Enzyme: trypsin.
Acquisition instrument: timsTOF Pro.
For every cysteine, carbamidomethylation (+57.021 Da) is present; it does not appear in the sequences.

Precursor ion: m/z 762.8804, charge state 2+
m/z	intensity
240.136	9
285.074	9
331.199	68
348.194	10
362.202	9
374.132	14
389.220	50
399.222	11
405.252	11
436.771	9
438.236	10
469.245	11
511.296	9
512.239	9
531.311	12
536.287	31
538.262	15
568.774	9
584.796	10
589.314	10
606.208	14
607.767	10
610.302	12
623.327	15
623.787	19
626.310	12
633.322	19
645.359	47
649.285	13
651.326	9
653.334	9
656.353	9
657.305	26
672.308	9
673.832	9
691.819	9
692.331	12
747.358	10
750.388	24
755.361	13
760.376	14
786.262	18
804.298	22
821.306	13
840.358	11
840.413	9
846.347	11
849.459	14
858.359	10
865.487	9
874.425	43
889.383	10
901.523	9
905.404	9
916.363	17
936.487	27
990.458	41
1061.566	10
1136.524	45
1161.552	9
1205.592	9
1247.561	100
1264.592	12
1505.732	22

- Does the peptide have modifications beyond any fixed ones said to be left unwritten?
  The answer is no.

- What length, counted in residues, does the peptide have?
  It contains 13 residues.

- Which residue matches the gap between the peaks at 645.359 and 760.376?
  A residue mass of 115.027, that of aspartate (D), matches the observed gap of 115.017.

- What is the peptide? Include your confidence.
  * FLQFDNDNSLPSK (90%)

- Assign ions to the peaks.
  {"331.199": "y3", "531.311": "y5", "645.359": "y6", "760.376": "y7", "874.425": "y8", "1136.524": "y10", "568.774": "y10++", "1264.592": "y11", "389.220": "b3", "536.287": "b4", "651.326": "b5", "1247.561": "y11-NH3", "623.787": "y11-H2O++", "747.358": "b6-H2O"}

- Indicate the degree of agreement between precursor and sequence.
  Referenced to the computed m/z of 762.8701, the error is +13.5 ppm.